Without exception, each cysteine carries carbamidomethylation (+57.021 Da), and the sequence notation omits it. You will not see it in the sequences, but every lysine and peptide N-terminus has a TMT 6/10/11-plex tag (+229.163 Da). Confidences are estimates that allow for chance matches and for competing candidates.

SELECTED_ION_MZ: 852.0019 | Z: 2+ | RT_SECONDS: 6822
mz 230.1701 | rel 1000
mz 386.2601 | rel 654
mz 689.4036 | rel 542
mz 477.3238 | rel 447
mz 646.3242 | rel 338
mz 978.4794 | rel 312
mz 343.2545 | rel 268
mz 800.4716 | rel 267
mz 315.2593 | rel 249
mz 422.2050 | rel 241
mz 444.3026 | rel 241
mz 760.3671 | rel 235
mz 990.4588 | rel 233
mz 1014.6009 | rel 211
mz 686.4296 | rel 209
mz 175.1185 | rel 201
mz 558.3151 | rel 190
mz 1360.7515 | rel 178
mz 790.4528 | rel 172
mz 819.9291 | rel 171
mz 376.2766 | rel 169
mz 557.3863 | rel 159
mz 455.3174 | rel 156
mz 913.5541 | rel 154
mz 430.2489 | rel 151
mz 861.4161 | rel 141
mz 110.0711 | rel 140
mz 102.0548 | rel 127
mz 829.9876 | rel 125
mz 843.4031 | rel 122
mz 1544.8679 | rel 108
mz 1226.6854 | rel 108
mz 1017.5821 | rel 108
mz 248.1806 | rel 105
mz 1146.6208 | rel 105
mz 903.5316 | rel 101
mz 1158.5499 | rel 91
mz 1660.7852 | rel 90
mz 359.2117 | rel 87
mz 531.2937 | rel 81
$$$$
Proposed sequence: ITLENLTPDTK (prob. 99%)
Molecular formula: C70[13C]8H133N15[15N]2O24; Calculated monoisotopic mass: 1701.9918 Da; Precursor mass error: -1.5 ppm; Intensity explained: 55%; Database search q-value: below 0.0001; Taxon: Felis catus; Neutral mass: 1701.989 Da; Order not fixed by the main ion series: P8-D9
Identified fragments: [(230.1701, "intact tag"), (689.4036, "y4"), (477.3238, "y2"), (343.2545, "b1"), (800.4716, "b5"), (315.2593, "a1"), (444.3026, "b2"), (1014.6009, "b7"), (686.4296, "b4"), (1360.7515, "y10"), (790.4528, "y5"), (376.2766, "y1"), (557.3863, "b3"), (913.5541, "b6"), (102.0548, "Imm-E"), (1226.6854, "b9"), (1017.5821, "y7"), (1146.6208, "y8"), (903.5316, "y6")]

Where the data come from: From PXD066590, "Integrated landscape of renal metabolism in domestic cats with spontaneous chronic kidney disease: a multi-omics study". Sample origin: Felis catus. Sample details: material: kidney medulla. The digest was prepared with trypsin. Spectra from Orbitrap Fusion Lumos.